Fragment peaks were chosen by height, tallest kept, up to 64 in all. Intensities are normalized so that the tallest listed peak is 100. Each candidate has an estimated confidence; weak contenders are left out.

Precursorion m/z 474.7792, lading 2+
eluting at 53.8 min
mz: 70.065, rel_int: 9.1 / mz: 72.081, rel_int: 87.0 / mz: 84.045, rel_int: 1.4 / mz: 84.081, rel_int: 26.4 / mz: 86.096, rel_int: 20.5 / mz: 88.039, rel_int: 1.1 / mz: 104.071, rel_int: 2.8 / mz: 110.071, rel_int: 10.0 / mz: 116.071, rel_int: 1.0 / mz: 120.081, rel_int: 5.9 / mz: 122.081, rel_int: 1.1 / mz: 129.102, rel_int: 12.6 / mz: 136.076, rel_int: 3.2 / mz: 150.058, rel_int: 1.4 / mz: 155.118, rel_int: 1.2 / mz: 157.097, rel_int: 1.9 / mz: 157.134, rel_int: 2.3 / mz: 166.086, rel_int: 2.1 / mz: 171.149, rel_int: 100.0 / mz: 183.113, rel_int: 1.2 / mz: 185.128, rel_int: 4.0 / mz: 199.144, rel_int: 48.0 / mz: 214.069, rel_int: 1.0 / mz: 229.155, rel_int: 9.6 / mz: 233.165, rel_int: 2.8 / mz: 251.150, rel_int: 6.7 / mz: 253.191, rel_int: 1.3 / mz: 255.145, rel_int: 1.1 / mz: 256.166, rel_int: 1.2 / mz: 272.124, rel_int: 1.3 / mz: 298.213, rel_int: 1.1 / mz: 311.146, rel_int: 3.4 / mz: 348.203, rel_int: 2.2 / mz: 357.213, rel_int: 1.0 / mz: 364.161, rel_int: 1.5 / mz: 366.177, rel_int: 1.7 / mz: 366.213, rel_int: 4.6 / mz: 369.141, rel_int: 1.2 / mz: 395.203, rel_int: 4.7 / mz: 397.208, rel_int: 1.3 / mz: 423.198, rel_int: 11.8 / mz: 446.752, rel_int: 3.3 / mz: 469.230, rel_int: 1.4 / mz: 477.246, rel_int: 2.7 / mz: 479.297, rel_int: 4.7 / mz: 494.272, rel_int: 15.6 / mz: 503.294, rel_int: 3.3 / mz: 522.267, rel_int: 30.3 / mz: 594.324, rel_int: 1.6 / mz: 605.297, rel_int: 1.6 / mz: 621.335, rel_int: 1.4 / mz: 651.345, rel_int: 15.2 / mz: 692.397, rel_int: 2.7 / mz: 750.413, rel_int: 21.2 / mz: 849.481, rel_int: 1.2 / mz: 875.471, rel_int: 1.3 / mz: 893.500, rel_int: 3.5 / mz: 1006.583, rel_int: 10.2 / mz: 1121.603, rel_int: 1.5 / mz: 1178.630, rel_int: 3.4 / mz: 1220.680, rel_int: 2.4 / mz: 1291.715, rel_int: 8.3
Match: VVVGDLHPL
Probability: 99%
Competing matches: none
Formula: C44H73N11O12; Calculated monoisotopic mass: 947.5440 Da; Precursor error: -0.2 ppm; Share of listed intensity explained: 69%; Backbone bonds with an ion: 7 of 8; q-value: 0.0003; Protein: Ribosome biogenesis protein SLX9 homolog (SLX9, Q9NSI2); Residues: 139-147; Organism: Homo sapiens; Measured neutral mass: 947.544 Da; Order taken from the database: P8-L9
Peak assignments: 171.149 = a2 | 72.081 = Imm-V | 199.144 = b2 | 750.413 = y7 | 86.096 = Imm-L/I | 651.345 = y6 | 129.102 = int(VG-CO) | 423.198 = int(GDLH) | 110.071 = Imm-H | 229.155 = y2 | 70.065 = Imm-P | 251.150 = int(LH) | 479.297 = y4 | 366.213 = y3 | 348.203 = y3-H2O | 157.097 = int(VG) | 366.177 = int(DLH) | 594.324 = y5 | 272.124 = int(VGD) | 256.166 = int(VVG) | 849.481 = y8 | 298.213 = b3 | 88.039 = Imm-D

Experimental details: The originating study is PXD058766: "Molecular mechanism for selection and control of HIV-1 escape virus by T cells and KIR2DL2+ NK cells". The study covers Homo sapiens and Human immunodeficiency virus 1. The sample: strain: CD4.221-C*12:02; material: B lymphoblastoid cells; treatment: HIV-1 NL4-3 PolV472A infection; genotype: virus Pol V472A mutant; time: 3 days post infection; extract: HLA class I peptides (W6/32 immunoprecipitation); fraction: even fraction pool. Take into account that no protease digestion was applied to these peptides. Acquisition was done on Q Exactive HF.